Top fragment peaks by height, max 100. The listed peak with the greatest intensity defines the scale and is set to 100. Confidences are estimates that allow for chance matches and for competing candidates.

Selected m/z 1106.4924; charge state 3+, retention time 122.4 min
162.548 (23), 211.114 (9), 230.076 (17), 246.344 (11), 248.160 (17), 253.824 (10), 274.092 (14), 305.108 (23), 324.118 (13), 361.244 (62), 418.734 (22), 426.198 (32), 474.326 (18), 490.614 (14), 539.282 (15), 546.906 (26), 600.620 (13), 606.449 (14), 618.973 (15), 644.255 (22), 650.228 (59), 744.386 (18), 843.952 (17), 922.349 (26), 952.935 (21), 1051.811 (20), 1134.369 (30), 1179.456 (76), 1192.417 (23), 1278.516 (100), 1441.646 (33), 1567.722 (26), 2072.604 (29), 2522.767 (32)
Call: RQDEDYDEQVEETLQDEDDNDVYILTK - 90%
Modifications: none; Theoretical neutral mass: 3316.4379 Da; Error: +5.3 ppm; Share of listed intensity explained: 39%; Backbone bonds with an ion: 8 of 26; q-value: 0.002; Precursor neutral mass: 3316.455 Da
Explained peaks: 248.160 -> y2, 361.244 -> y3, 474.326 -> y4, 644.255 -> b5, 922.349 -> b7, 1179.456 -> b9, 1278.516 -> b10, 1567.722 -> y13

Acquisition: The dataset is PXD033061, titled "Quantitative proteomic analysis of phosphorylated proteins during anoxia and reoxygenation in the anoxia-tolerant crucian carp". The sample is from Carassius carassius. Sample conditions: material: brain; extract: phosphopeptides (TiO2 enrichment). Enzyme used for proteolysis: trypsin. Instrument of acquisition: Q Exactive.